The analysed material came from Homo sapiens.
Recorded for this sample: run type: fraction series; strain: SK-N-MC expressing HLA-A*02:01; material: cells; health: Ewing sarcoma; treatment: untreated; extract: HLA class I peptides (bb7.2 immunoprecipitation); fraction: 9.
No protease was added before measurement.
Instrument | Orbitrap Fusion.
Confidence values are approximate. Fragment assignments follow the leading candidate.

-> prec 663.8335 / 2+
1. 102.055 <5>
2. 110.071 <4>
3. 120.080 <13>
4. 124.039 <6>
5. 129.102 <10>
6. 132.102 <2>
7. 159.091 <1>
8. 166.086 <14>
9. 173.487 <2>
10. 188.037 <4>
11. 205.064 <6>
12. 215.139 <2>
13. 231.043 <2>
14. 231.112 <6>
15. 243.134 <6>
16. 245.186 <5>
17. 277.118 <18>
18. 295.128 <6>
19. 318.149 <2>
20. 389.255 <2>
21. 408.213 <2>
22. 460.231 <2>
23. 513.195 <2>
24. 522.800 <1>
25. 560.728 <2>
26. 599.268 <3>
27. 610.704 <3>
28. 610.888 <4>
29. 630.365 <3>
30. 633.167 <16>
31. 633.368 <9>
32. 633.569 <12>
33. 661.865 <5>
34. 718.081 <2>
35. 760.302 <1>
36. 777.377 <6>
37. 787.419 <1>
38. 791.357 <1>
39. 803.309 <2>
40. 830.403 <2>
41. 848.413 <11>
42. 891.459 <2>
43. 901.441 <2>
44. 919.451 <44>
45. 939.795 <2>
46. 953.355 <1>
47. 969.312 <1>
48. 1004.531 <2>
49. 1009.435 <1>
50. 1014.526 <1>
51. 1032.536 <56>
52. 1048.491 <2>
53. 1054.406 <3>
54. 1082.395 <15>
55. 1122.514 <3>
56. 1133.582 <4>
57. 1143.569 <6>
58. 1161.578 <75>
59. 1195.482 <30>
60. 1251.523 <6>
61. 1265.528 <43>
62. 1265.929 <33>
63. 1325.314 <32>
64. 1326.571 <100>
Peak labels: b11+ at 1161.578 | b10+ at 1032.536 | b9+ at 919.451 | y2-H2O+ at 277.118 | y1+ at 166.086 | immonium F at 120.080 | b8+ at 848.413 | y2+ at 295.128 | b7+ at 777.377 | b11-H2O+ at 1143.569 | immonium E at 102.055 | a11+ at 1133.582 | y3+ at 408.213 | b9-H2O+ at 901.441 | a9+ at 891.459 | b9++ at 460.231 | b3+ at 389.255 | b8-H2O+ at 830.403 | b10-H2O+ at 1014.526
Best hit: KLFTDGDAALEF (0.99)
Chemical formula: C61H91N13O20; Mass error: +1.6 ppm; Bonds covered: 6 of 11; Protein match: Cytoplasmic 60S subunit biogenesis factor ZNF622 (ZNF622, Q969S3); Position in protein: 332-343; Organism: Homo sapiens; Order not fixed by the main ion series: K1-F3, T4-D7